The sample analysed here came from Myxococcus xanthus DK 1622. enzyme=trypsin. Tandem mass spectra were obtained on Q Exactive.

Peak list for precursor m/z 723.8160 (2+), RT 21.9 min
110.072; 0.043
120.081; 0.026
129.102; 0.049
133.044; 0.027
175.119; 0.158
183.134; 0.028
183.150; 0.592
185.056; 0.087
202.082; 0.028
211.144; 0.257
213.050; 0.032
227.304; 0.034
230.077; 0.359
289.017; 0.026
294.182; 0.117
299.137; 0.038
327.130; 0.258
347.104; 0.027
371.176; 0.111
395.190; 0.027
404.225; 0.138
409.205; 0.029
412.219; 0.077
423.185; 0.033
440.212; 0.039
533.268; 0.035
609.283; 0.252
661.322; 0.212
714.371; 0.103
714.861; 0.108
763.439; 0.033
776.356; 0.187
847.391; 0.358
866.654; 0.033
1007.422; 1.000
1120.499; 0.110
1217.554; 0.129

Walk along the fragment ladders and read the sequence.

The neutral mass calculated from the precursor m/z 723.8160 and charge 2+ is 1445.617 Da.

y ions read from the C-terminal end; the starting point is water plus a proton (19.018):
y1 175.119: +156.101 = R
y 404.225: +229.106 = possibly Q + T
y 533.268: +129.043 = E
y 661.322: +128.054 = Q
y 776.356: +115.034 = D
y 847.391: +71.035 = A
y 1007.422: +160.031 = C(+57.02)
y 1120.499: +113.077 = L/I
y 1217.554: +97.055 = P
Gap between the last y ion and the whole peptide (MH+): 229.07 = possibly D + N

Start at 1.007 (a proton) and follow the b series from the N-terminus:
b2 230.077: +229.070 = possibly D + N
b3 327.130: +97.053 = P
b4 440.212: +113.082 = L/I

Result: [229.070 Da]PLC[Carbamidomethyl]ADQE[229.106 Da]R, incomplete where a mass is shown. Read L as L or I.

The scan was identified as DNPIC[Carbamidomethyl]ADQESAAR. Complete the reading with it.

229.070: DN, 229.070 by calculation
229.106: SAA, 229.106 by calculation
The peptide's calculated mass is 1445.621 Da.

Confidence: firm, 99%
What each peak is:
y(1) +R	175.119
y(4) +SAA	404.225
y(5) +E	533.268
y(6) +Q	661.322
y(7) +D	776.356
y(8) +A	847.391
y(9) +C[Carbamidomethyl]	1007.422
y(10) +I	1120.499
y(11) +P	1217.554
y(11)^2+	609.283
b(2) +DN	230.077
b(3) +P	327.130
b(4) +I	440.212
b(2)-NH3	213.050
b(4)-NH3	423.185
a(2)	202.082
a(3)	299.137
a(4)	412.219
internal PI-CO	183.150
internal PI	211.144
internal C[Carbamidomethyl]AD	347.104
internal PIC[Carbamidomethyl]	371.176
immonium C(cam)	133.044